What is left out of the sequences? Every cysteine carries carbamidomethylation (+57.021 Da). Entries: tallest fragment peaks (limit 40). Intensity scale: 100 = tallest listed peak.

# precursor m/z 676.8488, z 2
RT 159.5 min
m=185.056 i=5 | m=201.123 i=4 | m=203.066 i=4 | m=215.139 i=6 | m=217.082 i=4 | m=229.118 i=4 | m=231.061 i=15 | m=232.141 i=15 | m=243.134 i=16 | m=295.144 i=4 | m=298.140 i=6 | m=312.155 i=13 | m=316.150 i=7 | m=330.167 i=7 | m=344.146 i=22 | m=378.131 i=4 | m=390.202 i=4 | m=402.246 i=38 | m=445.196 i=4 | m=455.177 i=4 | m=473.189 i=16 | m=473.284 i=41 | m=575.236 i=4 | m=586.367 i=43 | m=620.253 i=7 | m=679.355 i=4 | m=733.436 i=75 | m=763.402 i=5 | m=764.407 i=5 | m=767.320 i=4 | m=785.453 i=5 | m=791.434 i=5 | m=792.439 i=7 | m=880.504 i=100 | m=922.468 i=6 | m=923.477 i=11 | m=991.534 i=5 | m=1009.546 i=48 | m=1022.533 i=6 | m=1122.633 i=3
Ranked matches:
1) DN[Deamidated]LEFFLAGIGR - 0.99
Share of listed intensity explained: 84%; Cleavages seen: 8 of 11; Protein: Fatty acid synthase (FASN, P49327); Position in protein: 791-802; Residues the ladder does not order: D1-N2, G9-I10, G11-R12
Peak identities: 201.123 -> int N[Deamidated]L-CO | 203.066 -> a2 | 215.139 -> int LE-CO | 229.118 -> int N[Deamidated]L | 231.061 -> b2 | 232.141 -> y2 | 243.134 -> int LE | 295.144 -> int FF | 316.150 -> a3 | 344.146 -> b3 | 390.202 -> int LEF | 402.246 -> y4 | 445.196 -> a4 | 455.177 -> b4-H2O | 473.189 -> b4 | 473.284 -> y5 | 586.367 -> y6 | 620.253 -> b5 | 733.436 -> y7 | 767.320 -> b6 | 880.504 -> y8 | 991.534 -> y9-H2O | 1009.546 -> y9 | 1122.633 -> y10

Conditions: Origin (species): Homo sapiens. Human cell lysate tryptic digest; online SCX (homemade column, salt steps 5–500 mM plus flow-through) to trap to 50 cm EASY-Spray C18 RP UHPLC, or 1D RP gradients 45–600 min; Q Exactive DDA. Experimental condition: run type: fraction series; material: cell lysate tryptic digest; method: 2D SCX-RP UHPLC-MS/MS, long gradients; fraction: SCX 20 mM salt step. Proteins were proteolysed with trypsin. Note that fragmentation was by HCD.